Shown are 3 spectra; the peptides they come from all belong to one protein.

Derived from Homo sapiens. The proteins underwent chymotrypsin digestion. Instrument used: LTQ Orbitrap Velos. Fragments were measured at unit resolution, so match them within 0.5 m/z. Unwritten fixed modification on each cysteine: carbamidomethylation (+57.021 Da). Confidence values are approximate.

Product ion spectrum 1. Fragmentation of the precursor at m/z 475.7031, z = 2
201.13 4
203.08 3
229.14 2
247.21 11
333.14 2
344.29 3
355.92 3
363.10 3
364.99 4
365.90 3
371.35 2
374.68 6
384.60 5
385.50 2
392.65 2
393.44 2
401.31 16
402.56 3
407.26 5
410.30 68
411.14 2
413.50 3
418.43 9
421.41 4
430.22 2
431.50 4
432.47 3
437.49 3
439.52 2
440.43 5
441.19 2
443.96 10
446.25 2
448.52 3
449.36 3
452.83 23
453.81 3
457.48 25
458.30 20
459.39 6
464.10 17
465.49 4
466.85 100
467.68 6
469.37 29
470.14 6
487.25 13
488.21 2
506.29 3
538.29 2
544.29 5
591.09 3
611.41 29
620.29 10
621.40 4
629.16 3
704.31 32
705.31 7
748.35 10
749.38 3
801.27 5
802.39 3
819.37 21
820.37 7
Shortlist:
1. DSQRGCDL (near certain, 99%)
Identified fragments:
201.13 4 ?
203.08 3 b2
229.14 2 y2-H2O
247.21 11 y2
333.14 2 ?
344.29 3 ?
355.92 3 ?
363.10 3 ?
364.99 4 ?
365.90 3 ?
371.35 2 ?
374.68 6 ?
384.60 5 ?
385.50 2 ?
392.65 2 ?
393.44 2 ?
401.31 16 ?
402.56 3 ?
407.26 5 y3
410.30 68 b7^2
411.14 2 ?
413.50 3 ?
418.43 9 y7^2
421.41 4 ?
430.22 2 ?
431.50 4 ?
432.47 3 ?
437.49 3 ?
439.52 2 ?
440.43 5 ?
441.19 2 ?
443.96 10 ?
446.25 2 y4-H2O
448.52 3 ?
449.36 3 ?
452.83 23 ?
453.81 3 ?
457.48 25 ?
458.30 20 ?
459.39 6 ?
464.10 17 y4
465.49 4 ?
466.85 100 prec-H2O^2
467.68 6 ?
469.37 29 b4-H2O
470.14 6 ?
487.25 13 b4
488.21 2 b4 iso1
506.29 3 ?
538.29 2 ?
544.29 5 b5
591.09 3 ?
611.41 29 ?
620.29 10 y5
621.40 4 y5 iso1
629.16 3 ?
704.31 32 b6
705.31 7 b6 iso1
748.35 10 y6
749.38 3 y6 iso1
801.27 5 b7-H2O
802.39 3 ?
819.37 21 b7
820.37 7 b7 iso1

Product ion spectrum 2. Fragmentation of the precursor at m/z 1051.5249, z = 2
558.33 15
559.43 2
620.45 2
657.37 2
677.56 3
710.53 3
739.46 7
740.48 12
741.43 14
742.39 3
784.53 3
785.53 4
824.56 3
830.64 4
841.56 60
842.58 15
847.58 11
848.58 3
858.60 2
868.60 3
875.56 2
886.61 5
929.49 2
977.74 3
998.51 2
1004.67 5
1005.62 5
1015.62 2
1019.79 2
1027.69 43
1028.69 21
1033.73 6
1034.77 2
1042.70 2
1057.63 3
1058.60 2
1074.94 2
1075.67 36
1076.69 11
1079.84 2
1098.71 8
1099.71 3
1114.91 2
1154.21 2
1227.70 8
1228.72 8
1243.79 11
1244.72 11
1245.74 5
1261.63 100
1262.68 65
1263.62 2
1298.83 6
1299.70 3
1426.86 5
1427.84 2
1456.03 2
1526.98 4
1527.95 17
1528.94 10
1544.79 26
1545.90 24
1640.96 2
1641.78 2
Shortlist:
1. NFEALTQAEAWPSVPTDLL (near certain, 99%)
Identified fragments:
558.33 15 y5 or b5-NH3
559.43 2 ?
620.45 2 ?
657.37 2 ?
677.56 3 ?
710.53 3 ?
739.46 7 ?
740.48 12 ?
741.43 14 ?
742.39 3 ?
784.53 3 ?
785.53 4 ?
824.56 3 y8-NH3
830.64 4 ?
841.56 60 y8
842.58 15 y8 iso1
847.58 11 a8
848.58 3 ?
858.60 2 b8-NH3
868.60 3 ?
875.56 2 b8
886.61 5 ?
929.49 2 ?
977.74 3 ?
998.51 2 ?
1004.67 5 b9
1005.62 5 ?
1015.62 2 ?
1019.79 2 ?
1027.69 43 y9
1028.69 21 y9 iso1
1033.73 6 ?
1034.77 2 ?
1042.70 2 prec-H2O^2
1057.63 3 b10-H2O
1058.60 2 ?
1074.94 2 ?
1075.67 36 b10
1076.69 11 b10 iso1
1079.84 2 ?
1098.71 8 y10
1099.71 3 y10 iso1
1114.91 2 ?
1154.21 2 ?
1227.70 8 y11
1228.72 8 y11 iso1
1243.79 11 b11-H2O
1244.72 11 ?
1245.74 5 ?
1261.63 100 b11
1262.68 65 b11 iso1
1263.62 2 ?
1298.83 6 y12
1299.70 3 y12 iso1
1426.86 5 y13
1427.84 2 ?
1456.03 2 ?
1526.98 4 b14-H2O
1527.95 17 y14
1528.94 10 y14 iso1
1544.79 26 b14
1545.90 24 b14 iso1
1640.96 2 y15
1641.78 2 ?

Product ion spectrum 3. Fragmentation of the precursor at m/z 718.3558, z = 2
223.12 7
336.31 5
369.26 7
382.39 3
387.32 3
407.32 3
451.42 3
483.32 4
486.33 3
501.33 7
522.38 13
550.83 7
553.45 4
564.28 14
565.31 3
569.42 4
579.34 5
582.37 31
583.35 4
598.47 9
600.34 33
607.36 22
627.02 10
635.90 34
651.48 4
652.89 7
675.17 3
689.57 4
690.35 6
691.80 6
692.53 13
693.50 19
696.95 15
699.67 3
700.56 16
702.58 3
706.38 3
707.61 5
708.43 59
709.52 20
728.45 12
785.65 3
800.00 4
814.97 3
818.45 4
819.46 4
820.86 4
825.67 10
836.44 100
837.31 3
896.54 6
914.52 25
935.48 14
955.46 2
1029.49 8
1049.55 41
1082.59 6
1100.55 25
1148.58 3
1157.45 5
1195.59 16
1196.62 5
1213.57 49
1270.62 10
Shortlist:
1. SISVNVQGEDALGF (near certain, 99%)
Identified fragments:
223.12 7 y2
336.31 5 y3
369.26 7 b4-H2O
382.39 3 ?
387.32 3 b4
407.32 3 y4
451.42 3 ?
483.32 4 b5-H2O
486.33 3 ?
501.33 7 b5
522.38 13 y5
550.83 7 ?
553.45 4 ?
564.28 14 ?
565.31 3 ?
569.42 4 ?
579.34 5 ?
582.37 31 b6-H2O
583.35 4 ?
598.47 9 ?
600.34 33 b6
607.36 22 ?
627.02 10 ?
635.90 34 ?
651.48 4 y6
652.89 7 ?
675.17 3 ?
689.57 4 ?
690.35 6 y7-H2O
691.80 6 ?
692.53 13 ?
693.50 19 ?
696.95 15 ?
699.67 3 ?
700.56 16 ?
702.58 3 ?
706.38 3 ?
707.61 5 ?
708.43 59 y7
709.52 20 ?
728.45 12 b7
785.65 3 ?
800.00 4 ?
814.97 3 ?
818.45 4 y8-H2O
819.46 4 ?
820.86 4 ?
825.67 10 ?
836.44 100 y8
837.31 3 y8 iso1
896.54 6 b9-H2O
914.52 25 b9
935.48 14 y9
955.46 2 ?
1029.49 8 b10
1049.55 41 y10
1082.59 6 b11-H2O
1100.55 25 b11
1148.58 3 y11
1157.45 5 ?
1195.59 16 b12-H2O
1196.62 5 ?
1213.57 49 b12
1270.62 10 b13

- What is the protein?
  Galectin-3-binding protein (LGALS3BP, Q08380).

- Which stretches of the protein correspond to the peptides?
  DSQRGCDL (148-155), SISVNVQGEDALGF (156-169), NFEALTQAEAWPSVPTDLL (286-304).

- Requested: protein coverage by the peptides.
  The coverage comes to 41 of 585 residues, or 7%.